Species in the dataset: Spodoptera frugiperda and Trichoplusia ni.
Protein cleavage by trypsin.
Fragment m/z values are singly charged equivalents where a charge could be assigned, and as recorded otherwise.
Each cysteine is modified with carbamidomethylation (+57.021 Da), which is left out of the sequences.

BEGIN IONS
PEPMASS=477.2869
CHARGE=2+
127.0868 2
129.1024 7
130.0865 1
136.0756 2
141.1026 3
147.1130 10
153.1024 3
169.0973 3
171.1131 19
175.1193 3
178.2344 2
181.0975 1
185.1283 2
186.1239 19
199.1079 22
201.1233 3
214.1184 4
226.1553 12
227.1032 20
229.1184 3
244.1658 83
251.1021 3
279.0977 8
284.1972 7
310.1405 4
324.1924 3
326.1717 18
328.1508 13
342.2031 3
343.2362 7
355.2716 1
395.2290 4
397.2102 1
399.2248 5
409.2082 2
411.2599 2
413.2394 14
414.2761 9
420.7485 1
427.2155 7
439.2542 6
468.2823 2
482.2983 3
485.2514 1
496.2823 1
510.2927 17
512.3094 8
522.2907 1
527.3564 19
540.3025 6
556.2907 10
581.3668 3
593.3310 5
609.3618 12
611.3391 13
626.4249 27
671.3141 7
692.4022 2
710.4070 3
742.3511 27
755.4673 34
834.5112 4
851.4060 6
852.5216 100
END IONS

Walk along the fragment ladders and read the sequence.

The precursor ion (m/z 477.2869, charge 2+) has a neutral mass of 952.559 Da.

The y-ion series, read from the C-terminus, with a start of 19.018 (water plus a proton):
y1 147.1130: +128.0952 = K
y2 244.1658: +97.0528 = P
y3 343.2362: +99.0704 = V
y4 414.2761: +71.0399 = A
y5 527.3564: +113.0803 = L/I
y6 626.4249: +99.0685 = V
y7 755.4673: +129.0424 = E
y8 852.5216: +97.0543 = P
What is left from the last y ion to MH+: 101.04 = T

Series: b; read from: N-terminus; start: a proton (1.007):
b2 199.1079: +198.1006 = possibly P + T
b3 328.1508: +129.0429 = E
b4 427.2155: +99.0647 = V
b5 540.3025: +113.0870 = L/I
b6 611.3391: +71.0366 = A
b7 710.4070: +99.0679 = V
Remaining mass between the last b ion and MH+ - H2O: 225.15 = possibly K + P

We match the spectrum to TPEVIAVPK, calculated mass 952.559 Da. Telling L from I takes more than these masses.

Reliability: 99%
Peak labels: 147.11 -> y1 +K, 244.17 -> y2 +P, 343.24 -> y3 +V, 414.28 -> y4 +A, 527.36 -> y5 +I, 626.42 -> y6 +V, 755.47 -> y7 +E, 852.52 -> y8 +P, 199.11 -> b2 +TP, 328.15 -> b3 +E, 427.22 -> b4 +V, 540.30 -> b5 +I, 611.34 -> b6 +A, 710.41 -> b7 +V, 129.10 -> y1-H2O, 130.09 -> y1-NH3, 226.16 -> y2-H2O, 834.51 -> y8-H2O, 181.10 -> b2-H2O, 310.14 -> b3-H2O, 409.21 -> b4-H2O, 522.29 -> b5-H2O, 593.33 -> b6-H2O, 692.40 -> b7-H2O, 171.11 -> a2, 399.22 -> a4, 512.31 -> a5, 468.28 -> prec-H2O++, 185.13 -> int(IA), 201.12 -> int(EV-CO), 227.10 -> int(PE), 229.12 -> int(EV), 284.20 -> int(VIA), 324.19 -> int(EVI-H2O), 326.17 -> int(PEV), 342.20 -> int(EVI), 413.24 -> int(EVIA), 439.25 -> int(PEVI), 510.29 -> int(PEVIA), 609.36 -> int(PEVIAV)